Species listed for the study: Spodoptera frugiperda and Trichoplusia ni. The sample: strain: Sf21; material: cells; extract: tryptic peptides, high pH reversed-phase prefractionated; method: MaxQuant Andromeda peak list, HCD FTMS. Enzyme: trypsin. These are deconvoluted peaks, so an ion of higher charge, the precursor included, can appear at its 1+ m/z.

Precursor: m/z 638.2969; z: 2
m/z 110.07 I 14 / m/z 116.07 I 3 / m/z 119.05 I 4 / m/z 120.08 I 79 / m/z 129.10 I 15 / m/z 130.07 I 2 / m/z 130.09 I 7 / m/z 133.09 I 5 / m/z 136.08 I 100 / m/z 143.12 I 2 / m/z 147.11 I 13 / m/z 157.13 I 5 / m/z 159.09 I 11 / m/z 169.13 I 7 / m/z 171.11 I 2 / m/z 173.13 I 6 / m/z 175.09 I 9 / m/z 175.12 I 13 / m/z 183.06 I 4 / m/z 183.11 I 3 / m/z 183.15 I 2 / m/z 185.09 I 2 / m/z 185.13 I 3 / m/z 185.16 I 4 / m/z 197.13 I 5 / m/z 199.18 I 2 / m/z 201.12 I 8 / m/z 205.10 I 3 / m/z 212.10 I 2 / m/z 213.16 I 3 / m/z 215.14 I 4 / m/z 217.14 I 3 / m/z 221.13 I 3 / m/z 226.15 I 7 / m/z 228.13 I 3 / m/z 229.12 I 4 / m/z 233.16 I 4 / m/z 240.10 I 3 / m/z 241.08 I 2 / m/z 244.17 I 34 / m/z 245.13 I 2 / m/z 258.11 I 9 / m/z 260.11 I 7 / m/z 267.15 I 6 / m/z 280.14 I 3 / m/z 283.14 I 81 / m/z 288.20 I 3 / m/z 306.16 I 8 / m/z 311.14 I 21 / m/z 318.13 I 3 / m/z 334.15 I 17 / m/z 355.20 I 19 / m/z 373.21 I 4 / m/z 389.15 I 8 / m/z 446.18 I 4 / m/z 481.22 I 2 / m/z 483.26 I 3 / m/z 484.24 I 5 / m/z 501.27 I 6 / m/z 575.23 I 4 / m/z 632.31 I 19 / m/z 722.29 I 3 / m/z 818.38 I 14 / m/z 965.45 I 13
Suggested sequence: YFFWMQEPK (99%)
Explained intensity: 78%
Backbone bonds with an ion: 7 of 8
Measured neutral mass: 1274.579 Da
Residues the ladder does not order: Y1-F2
Fragment annotation:
m/z 110.07 I 14 = n/a / m/z 116.07 I 3 = n/a / m/z 119.05 I 4 = n/a / m/z 120.08 I 79 = imm F / m/z 129.10 I 15 = y1-H2O / m/z 130.07 I 2 = n/a / m/z 130.09 I 7 = y1-NH3 / m/z 133.09 I 5 = n/a / m/z 136.08 I 100 = imm Y / m/z 143.12 I 2 = n/a / m/z 147.11 I 13 = y1 / m/z 157.13 I 5 = n/a / m/z 159.09 I 11 = imm W / m/z 169.13 I 7 = n/a / m/z 171.11 I 2 = n/a / m/z 173.13 I 6 = n/a / m/z 175.09 I 9 = n/a / m/z 175.12 I 13 = n/a / m/z 183.06 I 4 = n/a / m/z 183.11 I 3 = n/a / m/z 183.15 I 2 = n/a / m/z 185.09 I 2 = n/a / m/z 185.13 I 3 = n/a / m/z 185.16 I 4 = n/a / m/z 197.13 I 5 = n/a / m/z 199.18 I 2 = n/a / m/z 201.12 I 8 = n/a / m/z 205.10 I 3 = n/a / m/z 212.10 I 2 = n/a / m/z 213.16 I 3 = n/a / m/z 215.14 I 4 = n/a / m/z 217.14 I 3 = n/a / m/z 221.13 I 3 = n/a / m/z 226.15 I 7 = y2-H2O / m/z 228.13 I 3 = n/a / m/z 229.12 I 4 = n/a / m/z 233.16 I 4 = n/a / m/z 240.10 I 3 = QE-H2O internal / m/z 241.08 I 2 = n/a / m/z 244.17 I 34 = y2 / m/z 245.13 I 2 = n/a / m/z 258.11 I 9 = QE internal / m/z 260.11 I 7 = MQ internal / m/z 267.15 I 6 = n/a / m/z 280.14 I 3 = n/a / m/z 283.14 I 81 = a2 / m/z 288.20 I 3 = n/a / m/z 306.16 I 8 = FW-CO internal / m/z 311.14 I 21 = b2 / m/z 318.13 I 3 = WM internal / m/z 334.15 I 17 = FW internal / m/z 355.20 I 19 = y3-H2O / m/z 373.21 I 4 = y3 / m/z 389.15 I 8 = MQE internal / m/z 446.18 I 4 = WMQ internal / m/z 481.22 I 2 = FFW internal / m/z 483.26 I 3 = y4-H2O / m/z 484.24 I 5 = y4-NH3 / m/z 501.27 I 6 = y4 / m/z 575.23 I 4 = WMQE internal / m/z 632.31 I 19 = y5 / m/z 722.29 I 3 = n/a / m/z 818.38 I 14 = y6 / m/z 965.45 I 13 = y7